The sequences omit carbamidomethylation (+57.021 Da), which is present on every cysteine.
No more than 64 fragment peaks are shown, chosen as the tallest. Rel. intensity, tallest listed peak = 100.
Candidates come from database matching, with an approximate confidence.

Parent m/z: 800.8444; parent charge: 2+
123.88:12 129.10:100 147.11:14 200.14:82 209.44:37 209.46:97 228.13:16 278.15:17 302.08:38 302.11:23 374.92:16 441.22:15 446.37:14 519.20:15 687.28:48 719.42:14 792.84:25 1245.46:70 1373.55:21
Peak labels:
147.11	y1 +K
278.15	y2 +M
441.22	y3 +Y
1245.46	y10
1373.55	y11 +K
687.28	y11^2
228.13	b2 +NL
129.10	y1-H2O
200.14	a2
Candidates:
#1 NLKEESDDNDYMK, probability 90%
Molecular formula: C65H101N17O28S
Monoisotopic mass: 1599.6723 Da
Precursor mass error: +1.2 ppm
Explained intensity: 57%
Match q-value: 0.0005
Stretches of unproven order: N1-L2, E4-D10

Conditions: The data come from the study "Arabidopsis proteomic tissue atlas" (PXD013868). Sample: Arabidopsis thaliana. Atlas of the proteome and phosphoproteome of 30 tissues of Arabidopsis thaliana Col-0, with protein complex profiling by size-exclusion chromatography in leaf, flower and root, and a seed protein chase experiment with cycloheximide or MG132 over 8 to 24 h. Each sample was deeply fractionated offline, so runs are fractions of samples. Sample details: strain: Columbia-0; genotype: wild type. The protease used was trypsin. The mass spectrometer used was Q Exactive HF, with HCD as the fragmentation method.